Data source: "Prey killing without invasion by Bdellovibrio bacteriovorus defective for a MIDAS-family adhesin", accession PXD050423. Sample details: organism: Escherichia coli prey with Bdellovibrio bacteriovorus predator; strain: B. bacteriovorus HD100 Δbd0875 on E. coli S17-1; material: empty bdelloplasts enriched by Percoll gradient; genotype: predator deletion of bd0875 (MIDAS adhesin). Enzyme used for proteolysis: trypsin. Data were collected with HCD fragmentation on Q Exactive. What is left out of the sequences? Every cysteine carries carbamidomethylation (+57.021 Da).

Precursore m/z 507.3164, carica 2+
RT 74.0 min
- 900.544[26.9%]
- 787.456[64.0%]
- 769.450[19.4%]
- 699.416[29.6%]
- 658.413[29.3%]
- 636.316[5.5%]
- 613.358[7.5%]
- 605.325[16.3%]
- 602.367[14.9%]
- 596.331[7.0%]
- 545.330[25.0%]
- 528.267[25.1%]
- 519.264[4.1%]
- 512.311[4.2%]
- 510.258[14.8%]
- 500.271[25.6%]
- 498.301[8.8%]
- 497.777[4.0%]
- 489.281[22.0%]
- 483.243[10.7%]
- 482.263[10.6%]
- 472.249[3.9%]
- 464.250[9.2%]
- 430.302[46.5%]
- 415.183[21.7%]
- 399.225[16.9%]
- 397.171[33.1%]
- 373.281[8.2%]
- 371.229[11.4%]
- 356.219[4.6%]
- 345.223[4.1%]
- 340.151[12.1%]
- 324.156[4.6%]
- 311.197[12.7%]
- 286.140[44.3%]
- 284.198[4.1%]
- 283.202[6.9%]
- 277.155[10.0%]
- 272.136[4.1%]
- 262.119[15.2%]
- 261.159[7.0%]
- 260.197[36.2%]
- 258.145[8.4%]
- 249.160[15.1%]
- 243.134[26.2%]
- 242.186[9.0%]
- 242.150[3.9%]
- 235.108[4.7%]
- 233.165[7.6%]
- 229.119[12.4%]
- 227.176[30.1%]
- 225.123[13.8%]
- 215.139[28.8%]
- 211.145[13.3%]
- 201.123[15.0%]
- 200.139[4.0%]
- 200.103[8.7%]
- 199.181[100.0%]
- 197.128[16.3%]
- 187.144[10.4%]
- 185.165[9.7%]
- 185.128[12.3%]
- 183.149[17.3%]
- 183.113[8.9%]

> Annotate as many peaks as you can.
260.197 [y2 +LK]; 373.281 [y3 +L]; 430.302 [y4 +G]; 545.330 [y5 +D]; 658.413 [y6 +L]; 787.456 [y7 +E]; 900.544 [y8 +L]; 227.176 [b2 +IL]; 356.219 [b3 +E]; 242.186 [y2-H2O]; 769.450 [y7-H2O]; 199.181 [a2]; 284.198 [int GLL]; 286.140 [int LDG]; 399.225 [int LDGL]; 415.183 [int ELDG]

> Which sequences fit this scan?
* ILELDGLLK	0.99

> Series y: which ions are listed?
y2, y3, y4, y5, y6, y7 and y8.